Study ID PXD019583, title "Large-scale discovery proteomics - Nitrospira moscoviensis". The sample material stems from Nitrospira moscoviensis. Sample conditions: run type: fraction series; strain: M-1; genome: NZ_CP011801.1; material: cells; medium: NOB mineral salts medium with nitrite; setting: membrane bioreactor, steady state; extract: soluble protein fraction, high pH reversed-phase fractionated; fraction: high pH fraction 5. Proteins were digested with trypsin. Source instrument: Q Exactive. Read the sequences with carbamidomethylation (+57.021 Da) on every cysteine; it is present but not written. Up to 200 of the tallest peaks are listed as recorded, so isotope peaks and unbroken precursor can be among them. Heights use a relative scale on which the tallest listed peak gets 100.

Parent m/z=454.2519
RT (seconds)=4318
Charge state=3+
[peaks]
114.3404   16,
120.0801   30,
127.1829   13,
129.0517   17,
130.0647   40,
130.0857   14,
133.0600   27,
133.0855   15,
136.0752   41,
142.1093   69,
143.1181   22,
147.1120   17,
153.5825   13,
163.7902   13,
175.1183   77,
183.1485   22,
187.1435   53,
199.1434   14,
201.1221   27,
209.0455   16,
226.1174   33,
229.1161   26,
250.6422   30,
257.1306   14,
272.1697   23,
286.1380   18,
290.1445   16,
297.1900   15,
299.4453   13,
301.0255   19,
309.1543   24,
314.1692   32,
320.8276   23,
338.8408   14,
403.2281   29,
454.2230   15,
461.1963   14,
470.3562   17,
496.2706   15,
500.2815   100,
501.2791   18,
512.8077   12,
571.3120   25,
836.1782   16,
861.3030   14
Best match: VVDLYSIAPIDR
P(correct): 0.99
Runners-up: -
Chemical formula: C62H101N15O19
Calculated monoisotopic mass: 1359.7398 Da
Share of listed intensity explained: 32%
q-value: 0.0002
Protein: Transketolase (Tktl, A0A0K2GG43)
Position in protein: 532-543
Order not fixed by the main ion series: L4-I7
Peaks accounted for:
175.1183: y1
290.1445: y2
403.2281: y3
500.2815: y4
250.6422: y4^2
571.3120: y5
199.1434: b2
314.1692: b3
136.0752: immonium Y